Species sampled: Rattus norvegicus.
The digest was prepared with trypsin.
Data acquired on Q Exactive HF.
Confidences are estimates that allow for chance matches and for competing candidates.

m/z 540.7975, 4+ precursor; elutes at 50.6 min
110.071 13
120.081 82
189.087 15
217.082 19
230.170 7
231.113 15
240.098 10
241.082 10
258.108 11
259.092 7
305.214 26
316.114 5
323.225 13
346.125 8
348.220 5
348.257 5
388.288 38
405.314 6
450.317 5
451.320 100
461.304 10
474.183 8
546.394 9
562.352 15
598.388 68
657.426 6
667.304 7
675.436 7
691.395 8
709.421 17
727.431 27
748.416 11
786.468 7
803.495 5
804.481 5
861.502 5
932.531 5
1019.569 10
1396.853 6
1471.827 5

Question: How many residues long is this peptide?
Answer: It contains 13 residues.

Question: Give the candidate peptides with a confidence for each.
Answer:
1) SEEQLK[+304.2071]EEGVEFK[+304.2071] 0.99

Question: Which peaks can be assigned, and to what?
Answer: y1 451.320; immonium F 120.081; y2 598.388; y3 727.431; intact tag 305.214; b2 217.082; y3-H2O 709.421; a2 189.087; internal K[+304.2071]E 562.352; internal K[+304.2071]EEG 748.416; internal EQ 258.108; internal EQ-H2O 240.098; b6 1019.569; internal EE-H2O 241.082; internal LK[+304.2071] 546.394; b3 346.125; b4 474.183; internal K[+304.2071]EE 691.395; internal LK[+304.2071]E 675.436; internal EE 259.092; internal LK[+304.2071]E-H2O 657.426; internal EQLK[+304.2071] 803.495; internal EEG 316.114; internal LK[+304.2071]EE 804.481

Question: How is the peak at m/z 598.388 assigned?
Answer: The annotation at m/z 598.388 is y2, which stands for the last 2 residues (FK), charge 1+.

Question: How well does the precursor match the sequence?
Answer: We calculate m/z 540.7975, so the error is +0.1 ppm.

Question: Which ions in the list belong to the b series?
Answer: b2, b3, b4 and b6.

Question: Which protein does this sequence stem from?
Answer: Dihydrolipoyl dehydrogenase, mitochondrial (Dld, Q6P6R2), residues 405 to 417.